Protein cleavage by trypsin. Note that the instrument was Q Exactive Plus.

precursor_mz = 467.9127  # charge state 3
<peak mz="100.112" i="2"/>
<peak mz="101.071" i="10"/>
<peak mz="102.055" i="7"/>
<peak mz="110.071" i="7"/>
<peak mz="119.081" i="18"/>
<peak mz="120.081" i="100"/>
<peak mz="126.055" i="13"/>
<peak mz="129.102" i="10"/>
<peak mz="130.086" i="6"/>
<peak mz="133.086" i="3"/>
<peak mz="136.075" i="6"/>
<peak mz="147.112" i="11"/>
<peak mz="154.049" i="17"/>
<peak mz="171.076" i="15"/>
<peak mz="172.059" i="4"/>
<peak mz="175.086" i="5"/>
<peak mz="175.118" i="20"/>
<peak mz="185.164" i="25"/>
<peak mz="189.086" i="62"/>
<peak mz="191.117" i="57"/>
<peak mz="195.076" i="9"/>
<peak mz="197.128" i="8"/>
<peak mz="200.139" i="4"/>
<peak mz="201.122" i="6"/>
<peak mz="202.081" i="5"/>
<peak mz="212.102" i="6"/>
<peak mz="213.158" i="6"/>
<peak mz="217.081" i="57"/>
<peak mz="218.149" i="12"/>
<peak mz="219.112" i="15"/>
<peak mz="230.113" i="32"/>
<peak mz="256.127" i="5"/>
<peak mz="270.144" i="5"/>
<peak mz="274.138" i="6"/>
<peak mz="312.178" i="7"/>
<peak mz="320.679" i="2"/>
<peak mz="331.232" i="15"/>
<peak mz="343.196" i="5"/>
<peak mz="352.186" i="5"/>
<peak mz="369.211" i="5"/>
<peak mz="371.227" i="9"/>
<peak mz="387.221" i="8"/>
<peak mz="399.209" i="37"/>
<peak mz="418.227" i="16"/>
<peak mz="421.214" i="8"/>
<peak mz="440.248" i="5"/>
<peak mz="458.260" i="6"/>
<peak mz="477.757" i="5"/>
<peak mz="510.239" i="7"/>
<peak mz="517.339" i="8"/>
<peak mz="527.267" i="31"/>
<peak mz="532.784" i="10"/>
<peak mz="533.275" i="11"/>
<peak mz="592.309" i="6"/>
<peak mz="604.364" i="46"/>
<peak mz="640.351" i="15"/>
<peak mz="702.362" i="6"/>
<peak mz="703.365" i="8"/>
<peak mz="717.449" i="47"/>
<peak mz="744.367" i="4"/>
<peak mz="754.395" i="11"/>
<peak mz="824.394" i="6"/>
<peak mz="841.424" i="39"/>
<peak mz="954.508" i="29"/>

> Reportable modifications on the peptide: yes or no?
None.

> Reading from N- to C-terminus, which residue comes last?
R, arginine.

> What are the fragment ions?
175.118 y1 +R, 312.178 y2 +H, 399.209 y3 +S, 527.267 y4 +Q, 640.351 y5 +L, 320.679 y5++, 754.395 y6 +N, 841.424 y7 +S, 421.214 y7++, 954.508 y8 +L, 477.757 y8++, 592.309 y10++ +TQ, 219.112 b2 +AF, 510.239 y4-NH3, 824.394 y7-NH3, 532.784 y9-H2O++, 533.275 y9-NH3++, 744.367 b7-H2O, 191.117 a2, 201.122 internal LS, 202.081 internal SN, 212.102 internal TQ-H2O, 230.113 internal TQ, 343.196 internal TQL, 101.071 immonium Q, 110.071 immonium H, 120.081 immonium F

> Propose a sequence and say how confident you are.
AFTQLSNLQSHR - 99%

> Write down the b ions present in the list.
b2.

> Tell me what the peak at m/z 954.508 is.
The ion y8 accounts for m/z 954.508: the last 8 residues (LSNLQSHR), charge 1+.